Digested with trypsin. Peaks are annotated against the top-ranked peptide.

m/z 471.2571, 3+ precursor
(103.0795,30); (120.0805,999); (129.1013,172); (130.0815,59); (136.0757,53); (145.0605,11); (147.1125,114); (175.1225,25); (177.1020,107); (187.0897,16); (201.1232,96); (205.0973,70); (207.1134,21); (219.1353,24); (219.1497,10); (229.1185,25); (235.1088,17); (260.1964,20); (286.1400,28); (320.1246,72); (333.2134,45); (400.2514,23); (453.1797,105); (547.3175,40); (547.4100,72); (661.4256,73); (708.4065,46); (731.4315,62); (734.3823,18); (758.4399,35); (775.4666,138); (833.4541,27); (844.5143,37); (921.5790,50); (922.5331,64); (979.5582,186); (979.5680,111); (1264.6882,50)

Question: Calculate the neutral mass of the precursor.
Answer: Subtract 1.00728 from the m/z and multiply the result by 3: 1410.749 Da.

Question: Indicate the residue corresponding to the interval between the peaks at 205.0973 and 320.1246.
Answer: Observed difference: 115.0273. Matching residue: aspartate (D). Residue mass: 115.0269.

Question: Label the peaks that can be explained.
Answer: 147.1125 -> y(1) +K, 333.2134 -> y(3) +SV, 661.4256 -> y(6) +SLK, 775.4666 -> y(7) +N, 922.5331 -> y(8) +F, 979.5582 -> y(9) +G, 1264.6882 -> y(12) +GDL, 205.0973 -> b(2) +FG, 320.1246 -> b(3) +D, 129.1013 -> y(1)-18, 758.4399 -> y(7)-17, 187.0897 -> b(2)-18, 177.1020 -> a(2), 201.1232 -> SL internal, 229.1185 -> DL internal, 286.1400 -> GDL internal, 120.0805 -> immonium F

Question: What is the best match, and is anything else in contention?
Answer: FGDLGFNSLKSVK [0.99]

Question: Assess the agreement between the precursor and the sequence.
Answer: The mass error is -0.9 ppm, as the calculated m/z is 471.2575.

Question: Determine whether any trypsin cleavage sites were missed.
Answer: Uncut after K10; total 1.

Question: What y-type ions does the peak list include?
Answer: y1, y3, y6, y7, y8, y9 and y12.